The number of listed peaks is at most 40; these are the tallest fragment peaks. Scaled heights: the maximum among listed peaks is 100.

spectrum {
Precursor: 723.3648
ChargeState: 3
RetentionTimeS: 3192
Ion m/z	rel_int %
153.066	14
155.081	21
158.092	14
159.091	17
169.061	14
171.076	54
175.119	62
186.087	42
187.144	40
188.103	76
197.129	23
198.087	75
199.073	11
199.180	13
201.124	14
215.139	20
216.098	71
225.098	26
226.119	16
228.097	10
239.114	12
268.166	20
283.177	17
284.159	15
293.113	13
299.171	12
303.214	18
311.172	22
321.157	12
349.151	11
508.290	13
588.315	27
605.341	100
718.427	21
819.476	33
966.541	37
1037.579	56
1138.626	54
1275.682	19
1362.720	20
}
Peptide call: NTIGQYESHTAFTLPGLYR
Confidence: 0.99
Modified residues: none; Chemical formula: C98H146N26O30; Precursor error: +1.3 ppm; Matched intensity: 83%; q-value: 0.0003; Observed mass: 2167.073 Da
Fragment assignments: 155.081 -> int PG, 158.092 -> y1-NH3, 175.119 -> y1, 186.087 -> int GQ, 187.144 -> int TI-CO, 188.103 -> a2, 197.129 -> int TI-H2O, 198.087 -> b2-H2O, 199.073 -> b2-NH3, 215.139 -> int TI, 216.098 -> b2, 225.098 -> int SH, 239.114 -> int HT, 268.166 -> int LPG, 293.113 -> int YE, 299.171 -> int IGQ, 311.172 -> b3-H2O, 321.157 -> y2-NH3, 349.151 -> int GQY, 508.290 -> y4, 588.315 -> y5-NH3, 605.341 -> y5, 718.427 -> y6, 819.476 -> y7, 966.541 -> y8, 1037.579 -> y9, 1138.626 -> y10, 1275.682 -> y11, 1362.720 -> y12

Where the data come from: Proteins were subjected to digestion with trypsin. Fragmentation technique: HCD.